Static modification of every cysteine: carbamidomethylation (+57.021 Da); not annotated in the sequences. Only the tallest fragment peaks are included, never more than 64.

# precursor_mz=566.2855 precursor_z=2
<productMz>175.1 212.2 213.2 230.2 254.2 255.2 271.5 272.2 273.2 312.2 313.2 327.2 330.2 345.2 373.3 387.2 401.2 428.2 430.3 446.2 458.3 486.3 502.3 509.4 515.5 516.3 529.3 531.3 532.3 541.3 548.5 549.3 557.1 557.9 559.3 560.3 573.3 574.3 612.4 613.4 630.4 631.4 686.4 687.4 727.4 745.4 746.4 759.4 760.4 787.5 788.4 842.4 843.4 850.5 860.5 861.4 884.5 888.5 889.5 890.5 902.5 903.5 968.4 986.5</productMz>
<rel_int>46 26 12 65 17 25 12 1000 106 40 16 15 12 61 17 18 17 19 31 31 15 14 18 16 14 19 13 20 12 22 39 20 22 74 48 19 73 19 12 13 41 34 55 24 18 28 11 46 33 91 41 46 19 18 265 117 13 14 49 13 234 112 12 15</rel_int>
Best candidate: TKDTLADDPR (confidence 99%)
Elemental formula: C46H78N14O19
Share of listed intensity explained: 73%
Bond coverage: 8 of 9
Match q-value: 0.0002
Measured neutral mass: 1130.556 Da
Fragment assignments: 175.1 y1; 212.2 b2-H2O; 230.2 b2; 255.2 y2-NH3; 272.2 y2; 345.2 b3; 446.2 b4; 531.3 a5; 541.3 b5-H2O; 559.3 b5; 560.3 b5 M+1; 573.3 y5; 574.3 y5 M+1; 630.4 b6; 686.4 y6; 687.4 y6 M+1; 745.4 b7; 746.4 b7 M+1; 787.5 y7; 788.4 y7 M+1; 842.4 b8-H2O; 860.5 b8; 861.4 b8 M+1; 902.5 y8; 903.5 y8 M+1

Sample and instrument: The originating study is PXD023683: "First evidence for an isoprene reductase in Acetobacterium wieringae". An anaerobic enrichment culture dominated by Acetobacterium wieringae (with a minor Comamonas sp.) was grown on H2/bicarbonate with or without isoprene to find proteins involved in isoprene reduction to methylbutene. Label-free comparative metaproteomics of replicate cultures from both conditions was combined with metagenome-assembled genomes. Conditions of this sample: organism: enrichment culture (Acetobacterium wieringae and Comamonas sp.); material: cells; medium: H2/bicarbonate minimal medium; treatment: isoprene; time: 10 days. The proteins underwent trypsin digestion. Run on Orbitrap Fusion Lumos, fragmented with HCD. Fragments were measured at unit resolution, so match them within 0.5 m/z.